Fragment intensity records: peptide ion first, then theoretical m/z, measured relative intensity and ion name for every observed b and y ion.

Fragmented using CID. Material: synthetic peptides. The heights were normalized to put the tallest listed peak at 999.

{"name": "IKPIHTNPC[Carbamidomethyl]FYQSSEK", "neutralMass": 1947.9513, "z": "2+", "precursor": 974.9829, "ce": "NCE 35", "mz": [339.2391,363.1874,450.2195,451.2664,452.3231,531.2817,573.2502,578.2780,589.3820,686.3475,690.4297,741.3414,749.3250,750.3768,793.8928,804.4727,837.4089,854.3934,888.4098,901.9302,918.4409,1048.4404,1061.5560,1145.4932,1208.6245,1259.5361,1360.5837,1371.6877,1497.6427,1499.7463,1586.7784,1610.7268,1673.8104,1707.7795,1802.8530], "I": [3,9,38,3,5,1,8,25,25,4,31,68,135,39,7,63,25,999,32,108,78,23,11,261,26,128,142,29,84,58,7,10,2,36,2], "label": ["b3","y3","y4","b8++","b4","b9++","y9++","y5","b5","b11++","b6","y6","y12++","b12++","b13++","b7","b14++","y14++","y7","b15++","y15++","y8","b9","y9","b10","y10","y11","b11","y12","b12","b13","y13","b14","y14","b15"]}

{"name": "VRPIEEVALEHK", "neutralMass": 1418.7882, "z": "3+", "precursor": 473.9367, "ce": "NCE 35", "mz": [147.1128,177.1184,207.1108,256.1768,263.6528,284.1717,298.1818,299.1714,348.7056,362.7030,412.2372,413.2143,413.2269,447.7558,466.3136,477.7482,504.2979,526.2984,534.2902,568.8192,582.8166,595.3562,597.3355,637.3486,696.4039,724.3988,823.4672,825.4465,894.5043,954.4891,1007.5884,1067.5731,1136.6310], "I": [39,4,2,71,59,141,115,222,359,460,412,247,247,264,380,2,116,594,19,65,93,282,999,267,296,836,200,90,109,6,8,1,18], "label": ["y1","b3++","y3++","b2","y4++","y2","b5++","y5++","y6++","b6++","b7++","y3","y7++","b8++","b4","y8++","b9++","y4","y9++","b10++","y10++","b5","y5","b11++","y6","b6","b7","y7","b8","y8","b9","y9","b10"]}

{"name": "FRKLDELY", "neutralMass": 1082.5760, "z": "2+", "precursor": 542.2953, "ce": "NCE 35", "mz": [182.0812,273.1815,295.1652,304.1768,330.6950,395.2163,424.2078,432.2718,451.7584,468.7611,545.3558,652.3188,660.3828,780.4138,789.4254,902.5094,936.5149], "I": [135,1,113,95,193,63,25,51,999,26,29,7,325,36,245,190,6], "label": ["y1","b4++","y2","b2","b5++","b6++","y3","b3","b7++","y7++","b4","y5","b5","y6","b6","b7","y7"]}

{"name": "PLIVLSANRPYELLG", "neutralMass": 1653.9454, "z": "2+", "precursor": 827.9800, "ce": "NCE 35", "mz": [302.2074,324.2282,423.2966,424.2372,431.2500,481.2587,531.3269,536.3807,560.2933,594.3134,623.4127,666.3695,677.3799,691.3661,694.4498,722.9116,733.9219,779.4536,790.4639,808.4927,847.4672,961.5101,964.5938,1032.5472,1061.6466,1119.5793,1224.7100,1232.6633,1331.7318,1353.7526,1444.8158,1466.8365,1557.8999], "I": [4,35,67,13,4,7,8,86,9,18,84,18,278,76,42,28,999,42,385,28,26,76,134,169,4,205,19,79,49,33,17,9,1], "label": ["y3","b3","b4","y7++","y4","y8++","b10++","b5","y10++","y5","b6","y12++","b12++","y6","b7","y13++","b13++","y14++","b14++","b8","y7","y8","b9","y9","b10","y10","b11","y11","y12","b12","y13","b13","y14"]}

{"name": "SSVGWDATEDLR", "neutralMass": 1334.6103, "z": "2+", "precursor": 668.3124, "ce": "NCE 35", "mz": [274.1397,288.2030,331.1612,403.2299,410.1958,503.2354,517.2405,532.2725,581.2804,624.7964,632.2675,633.3203,703.3046,704.3574,804.3522,819.3843,933.3948,1005.4636,1048.4218,1062.4851,1161.5059,1161.5535], "I": [26,157,59,76,1,36,183,175,689,36,149,310,59,314,39,999,35,307,163,620,68,68], "label": ["b3","y2","b4","y3","y7++","y8++","b5","y4","y10++","y11++","b6","y5","b7","y6","b8","y7","b9","y8","b10","y9","b11","y10"]}

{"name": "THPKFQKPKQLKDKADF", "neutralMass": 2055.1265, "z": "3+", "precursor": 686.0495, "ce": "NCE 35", "mz": [239.1139,281.1132,298.1397,336.1666,352.1503,418.7292,434.2454,480.2453,482.7585,482.7718,546.8060,546.8193,595.2722,595.3324,610.8486,659.3799,667.3906,723.3672,723.4092,731.4380,739.3886,788.9515,796.9434,836.4512,852.9990,860.9908,867.4835,888.5176,909.5173,946.0311,964.5098,964.5363,978.0467,1092.6047,1092.6312,1189.6576,1317.7526,1333.7739,1592.8795,1704.9908], "I": [70,2,1,2,1,1,1,17,3,3,10,10,20,20,3,11,5,10,10,7,5,17,33,14,7,18,6,13,999,5,7,7,1,2,2,14,1,1,1,1], "label": ["b2","y2","y5++","b3","y3","y7++","b7++","y4","y8++","b8++","y9++","b9++","y5","y10++","b10++","y11++","b11++","y6","y12++","b12++","b6","b13++","y13++","y7","b14++","y14++","b7","b15++","y15++","b16++","y8","b8","y16++","y9","b9","y10","y11","b11","y13","b14"]}

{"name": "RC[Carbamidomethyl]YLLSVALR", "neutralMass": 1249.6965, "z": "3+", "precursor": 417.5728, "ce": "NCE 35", "mz": [159.0732,175.1190,180.1237,229.6579,240.6048,273.1739,288.2030,297.1469,317.1390,329.7159,353.6889,359.2401,386.2580,397.2049,446.7391,458.3085,467.7896,480.2024,482.2577,538.7997,545.3406,593.2864,658.4246,706.3705,771.5087,793.4025,892.4709,963.5081], "I": [77,194,5,84,17,483,261,191,100,226,551,999,65,300,292,268,140,181,236,616,813,595,106,354,1,79,6,3], "label": ["b2++","y1","y3++","y4++","b3++","y5++","y2","b4++","b2","y6++","b5++","y3","y7++","b6++","b7++","y4","y8++","b3","b8++","b9++","y5","b4","y6","b5","y7","b6","b7","b8"]}